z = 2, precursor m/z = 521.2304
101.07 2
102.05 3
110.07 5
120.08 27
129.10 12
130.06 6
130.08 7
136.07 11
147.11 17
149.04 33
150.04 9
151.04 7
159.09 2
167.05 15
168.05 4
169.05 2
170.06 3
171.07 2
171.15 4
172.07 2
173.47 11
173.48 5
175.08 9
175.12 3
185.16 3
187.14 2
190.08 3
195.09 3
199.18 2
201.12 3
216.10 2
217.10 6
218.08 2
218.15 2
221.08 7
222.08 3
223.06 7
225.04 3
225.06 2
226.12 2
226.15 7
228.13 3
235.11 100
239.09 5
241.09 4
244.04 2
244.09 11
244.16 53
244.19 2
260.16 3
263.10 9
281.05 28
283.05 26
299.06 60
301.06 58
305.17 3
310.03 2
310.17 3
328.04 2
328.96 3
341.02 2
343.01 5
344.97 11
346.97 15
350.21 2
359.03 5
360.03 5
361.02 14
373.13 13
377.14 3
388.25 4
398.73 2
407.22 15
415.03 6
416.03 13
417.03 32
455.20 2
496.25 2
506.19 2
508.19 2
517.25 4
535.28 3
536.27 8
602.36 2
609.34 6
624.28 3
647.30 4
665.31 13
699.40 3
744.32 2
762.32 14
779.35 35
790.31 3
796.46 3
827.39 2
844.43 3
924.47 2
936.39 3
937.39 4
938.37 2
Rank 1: DFNEEYPK
Probability: 0.99
Mods: none; Chemical formula: C47H64N10O17; Intensity explained: 39%; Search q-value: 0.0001; Observed mass: 1040.446 Da; Order taken from the database: D1-F2
Ions assigned:
mz,ion
147.11,y_1
244.16,y_2
407.22,y_3
536.27,y_4
665.31,y_5
779.35,y_6
263.10,b_2
377.14,b_3
506.19,b_4
129.10,y_1-18
130.08,y_1-17
226.15,y_2-18
647.30,y_5-18
762.32,y_6-17
455.20,y_7-17^2
235.11,a_2
373.13,internal NEE
102.05,immonium E
120.08,immonium F
136.07,immonium Y

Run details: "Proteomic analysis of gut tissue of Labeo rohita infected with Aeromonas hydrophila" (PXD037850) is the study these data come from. The material is from Labeo rohita. Proteomic comparison of intestine tissue of Labeo rohita (rohu) infected with Aeromonas hydrophila versus PBS-injected controls, sampled 48 hours after challenge. Label-free discovery proteomics on four pooled samples per group, with targeted SRM validation. Recorded for this sample: material: intestine tissue; treatment: vehicle (PBS injection); time: 48 hours post infection. Peptides were generated by digestion with trypsin. Measured on Orbitrap Fusion (HCD).